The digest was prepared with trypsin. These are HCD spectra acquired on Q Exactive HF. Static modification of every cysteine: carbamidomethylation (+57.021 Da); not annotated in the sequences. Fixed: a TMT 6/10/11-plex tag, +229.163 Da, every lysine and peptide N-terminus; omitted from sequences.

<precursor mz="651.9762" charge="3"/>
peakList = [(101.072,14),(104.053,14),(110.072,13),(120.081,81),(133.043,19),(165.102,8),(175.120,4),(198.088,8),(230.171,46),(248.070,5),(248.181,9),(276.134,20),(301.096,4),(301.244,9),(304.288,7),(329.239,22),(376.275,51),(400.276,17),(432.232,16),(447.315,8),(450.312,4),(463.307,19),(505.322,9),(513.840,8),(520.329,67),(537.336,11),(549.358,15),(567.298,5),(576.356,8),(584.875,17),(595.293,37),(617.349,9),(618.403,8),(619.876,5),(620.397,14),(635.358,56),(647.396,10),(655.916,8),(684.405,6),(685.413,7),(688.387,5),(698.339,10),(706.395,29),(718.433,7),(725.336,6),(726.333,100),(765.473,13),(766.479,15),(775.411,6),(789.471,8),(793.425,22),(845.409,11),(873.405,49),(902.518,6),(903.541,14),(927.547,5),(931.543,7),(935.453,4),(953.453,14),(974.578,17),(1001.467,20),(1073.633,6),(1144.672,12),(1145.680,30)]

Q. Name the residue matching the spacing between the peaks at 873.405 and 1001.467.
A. Delta = 128.062; match: glutamine (Q) (residue mass 128.059).

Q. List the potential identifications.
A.
1. SDYMFQCSADGSK (99%)

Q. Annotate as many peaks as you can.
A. {"y1+": 376.275, "y2+": 463.307, "y3+": 520.329, "y4+": 635.358, "y5+": 706.395, "y6+": 793.425, "y7+": 953.453, "b2+": 432.232, "b3+": 595.293, "b4+": 726.333, "b5+": 873.405, "b6+": 1001.467, "y4-H2O+": 617.349, "y5-H2O+": 688.387, "y6-H2O+": 775.411, "y7-H2O+": 935.453, "a3+": 567.298, "a4+": 698.339, "a5+": 845.409, "int CS": 248.070, "int FQ": 276.134, "Q immonium": 101.072, "M immonium": 104.053, "F immonium": 120.081, "C(cam) immonium": 133.043, "whole tag": 230.171}
Another precursor seems to contribute: VAHFLEK [z=2] - b2+ 400.276, y2+ 505.322, b3+ 537.336, y3+ 618.403, b4+ 684.405, y4+ 765.473